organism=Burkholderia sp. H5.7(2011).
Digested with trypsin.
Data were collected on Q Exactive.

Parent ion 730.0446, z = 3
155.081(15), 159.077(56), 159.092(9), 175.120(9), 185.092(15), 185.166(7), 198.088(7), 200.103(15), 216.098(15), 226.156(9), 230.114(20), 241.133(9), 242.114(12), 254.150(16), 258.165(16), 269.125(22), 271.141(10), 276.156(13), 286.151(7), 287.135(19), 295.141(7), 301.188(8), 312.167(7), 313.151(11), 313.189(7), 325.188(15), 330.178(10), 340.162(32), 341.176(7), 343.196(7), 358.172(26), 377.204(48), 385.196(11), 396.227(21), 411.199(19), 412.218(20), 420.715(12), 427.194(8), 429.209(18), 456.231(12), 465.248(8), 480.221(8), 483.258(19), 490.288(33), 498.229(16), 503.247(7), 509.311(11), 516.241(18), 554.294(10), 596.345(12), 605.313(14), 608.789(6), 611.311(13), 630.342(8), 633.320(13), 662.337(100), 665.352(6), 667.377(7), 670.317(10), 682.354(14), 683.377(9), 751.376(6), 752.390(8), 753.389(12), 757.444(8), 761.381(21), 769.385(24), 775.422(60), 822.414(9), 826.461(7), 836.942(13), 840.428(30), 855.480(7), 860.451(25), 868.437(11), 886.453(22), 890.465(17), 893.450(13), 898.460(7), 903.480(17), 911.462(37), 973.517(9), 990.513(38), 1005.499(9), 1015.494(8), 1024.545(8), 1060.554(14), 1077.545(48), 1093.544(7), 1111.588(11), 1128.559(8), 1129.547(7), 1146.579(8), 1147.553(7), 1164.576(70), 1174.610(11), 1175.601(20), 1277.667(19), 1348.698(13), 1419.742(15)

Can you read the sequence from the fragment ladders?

The precursor, m/z 730.0446 with charge state 3+, has neutral mass 2187.112 Da.

Reading from the C-terminal end, the y series starts at water plus a proton (19.018):
y2 276.156: +257.138 = a gap that fits E + K, or R + T (order open)
y3 377.204: +101.048 = T
y4 490.288: +113.084 = L/I
y5 605.313: +115.025 = D
y6 662.337: +57.024 = G
y7 775.422: +113.085 = L/I
y8 903.480: +128.058 = Q
y9 990.513: +87.033 = S
y10 1077.545: +87.032 = S
y11 1164.576: +87.031 = S
y12 1277.667: +113.091 = L/I
y13 1348.698: +71.031 = A
y14 1419.742: +71.044 = A
Between the last y ion and the whole peptide (MH+): 768.38 = residues not identified by this step

b series, N-terminal residue first, counted from a proton (1.007):
b2 159.077: +158.070 = a gap that fits A + S, or G + T (order open)
b3 230.114: +71.037 = A
b4 287.135: +57.021 = G
b5 358.172: +71.037 = A
b6 429.209: +71.037 = A
b7 516.241: +87.032 = S
b9 670.317: +154.076 = a gap that fits G + P (order open)
b10 769.385: +99.068 = V
b11 840.428: +71.043 = A
b12 911.462: +71.034 = A
b13 1024.545: +113.083 = L/I

So far the sequence reads [158.070 Da]AGAAS[154.076 Da]VAALSSSQLGDLT[257.138 Da], with masses in place of the unread parts. L is written for L/I.

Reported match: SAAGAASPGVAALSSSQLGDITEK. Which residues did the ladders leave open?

SA weighs 158.069, for the gap of 158.070.
PG weighs 154.074, for the gap of 154.076.
EK weighs 257.138, for the gap of 257.138.
The peptide's calculated mass is 2187.102 Da.

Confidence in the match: firm
Peaks accounted for: 155.081 is int. PG, 159.077 is b2, 185.092 is int. SP, 198.088 is int. SQ-H2O, 200.103 is int. AAG, 216.098 is int. SQ, 230.114 is b3, 242.114 is int. SPG, 254.150 is int. PGV, 269.125 is b4-H2O, 271.141 is int. AAGA, 276.156 is y2, 287.135 is b4, 313.151 is int. ASPG, 325.188 is int. PGVA, 330.178 is a5, 340.162 is b5-H2O, 343.196 is int. AALS, 358.172 is b5, 377.204 is y3, 396.227 is int. PGVAA, 411.199 is b6-H2O, 429.209 is b6, 490.288 is y4, 498.229 is b7-H2O, 509.311 is int. PGVAAL, 516.241 is b7, 605.313 is y5, 662.337 is y6, 670.317 is b9, 751.376 is b10-H2O, 769.385 is b10, 775.422 is y7, 822.414 is b11-H2O, 836.942 is y17²⁺, 840.428 is b11, 886.453 is y8-NH3, 893.450 is b12-H2O, 903.480 is y8, 911.462 is b12, 990.513 is y9, 1024.545 is b13, 1077.545 is y10, 1147.553 is y11-NH3, 1164.576 is y11, 1277.667 is y12, 1348.698 is y13, 1419.742 is y14